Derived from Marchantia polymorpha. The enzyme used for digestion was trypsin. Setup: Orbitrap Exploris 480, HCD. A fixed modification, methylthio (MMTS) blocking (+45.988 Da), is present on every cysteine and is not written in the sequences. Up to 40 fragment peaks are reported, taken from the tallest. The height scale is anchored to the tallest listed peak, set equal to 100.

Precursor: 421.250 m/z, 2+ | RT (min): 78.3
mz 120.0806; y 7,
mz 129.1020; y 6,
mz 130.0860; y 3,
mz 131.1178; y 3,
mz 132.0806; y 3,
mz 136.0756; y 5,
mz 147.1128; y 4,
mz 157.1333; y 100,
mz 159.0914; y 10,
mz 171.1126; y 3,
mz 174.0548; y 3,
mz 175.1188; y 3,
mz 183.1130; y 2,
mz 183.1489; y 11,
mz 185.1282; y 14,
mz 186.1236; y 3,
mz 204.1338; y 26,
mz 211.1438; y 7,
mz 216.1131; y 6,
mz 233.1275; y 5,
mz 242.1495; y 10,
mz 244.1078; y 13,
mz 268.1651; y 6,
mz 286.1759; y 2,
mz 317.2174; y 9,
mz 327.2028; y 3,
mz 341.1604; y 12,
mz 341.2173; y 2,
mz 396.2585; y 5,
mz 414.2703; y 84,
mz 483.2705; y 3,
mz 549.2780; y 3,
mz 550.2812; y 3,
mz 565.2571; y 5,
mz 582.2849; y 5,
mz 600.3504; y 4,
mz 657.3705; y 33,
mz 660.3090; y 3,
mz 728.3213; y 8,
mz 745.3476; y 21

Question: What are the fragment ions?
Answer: 147.1128 y1 | 204.1338 y2 | 317.2174 y3 | 414.2703 y4 | 600.3504 y5 | 657.3705 y6 | 185.1282 b2 | 242.1495 b3 | 129.1020 y1-H2O | 130.0860 y1-NH3 | 186.1236 y2-H2O | 396.2585 y4-H2O | 157.1333 a2 | 171.1126 internal IG | 183.1489 internal PL-CO | 211.1438 internal PL | 216.1131 internal GW-CO | 244.1078 internal GW | 268.1651 internal PLG | 341.1604 internal GWP | 159.0914 imm. W

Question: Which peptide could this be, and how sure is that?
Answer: {"AIGWPLGK": "very strong"}